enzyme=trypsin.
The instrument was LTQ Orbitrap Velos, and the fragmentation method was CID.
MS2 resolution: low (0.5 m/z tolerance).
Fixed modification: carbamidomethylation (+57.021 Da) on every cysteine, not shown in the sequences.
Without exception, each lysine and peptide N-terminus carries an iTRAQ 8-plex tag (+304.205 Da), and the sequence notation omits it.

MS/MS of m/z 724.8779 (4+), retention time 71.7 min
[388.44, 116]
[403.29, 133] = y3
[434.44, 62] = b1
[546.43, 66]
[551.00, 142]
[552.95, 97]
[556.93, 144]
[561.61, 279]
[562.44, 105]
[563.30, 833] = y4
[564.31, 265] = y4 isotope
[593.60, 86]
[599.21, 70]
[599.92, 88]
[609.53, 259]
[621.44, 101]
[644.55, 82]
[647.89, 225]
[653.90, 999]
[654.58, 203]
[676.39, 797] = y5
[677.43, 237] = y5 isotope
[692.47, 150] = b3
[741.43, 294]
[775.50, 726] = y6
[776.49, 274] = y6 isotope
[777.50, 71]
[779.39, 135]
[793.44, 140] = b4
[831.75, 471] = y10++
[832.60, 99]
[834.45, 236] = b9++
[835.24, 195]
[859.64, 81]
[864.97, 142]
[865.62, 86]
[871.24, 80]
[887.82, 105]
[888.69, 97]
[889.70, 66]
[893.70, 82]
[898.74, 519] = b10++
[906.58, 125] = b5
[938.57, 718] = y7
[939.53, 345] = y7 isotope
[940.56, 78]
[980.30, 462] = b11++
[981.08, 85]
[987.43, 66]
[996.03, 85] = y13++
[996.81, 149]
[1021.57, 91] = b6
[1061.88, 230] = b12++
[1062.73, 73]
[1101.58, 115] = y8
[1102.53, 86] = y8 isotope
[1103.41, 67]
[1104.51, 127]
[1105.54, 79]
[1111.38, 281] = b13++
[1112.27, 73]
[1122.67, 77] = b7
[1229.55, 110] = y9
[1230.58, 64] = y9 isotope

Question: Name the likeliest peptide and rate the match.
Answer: EEETLDTIKQYYVLCNNR
Est. probability: 99%
Competing matches: none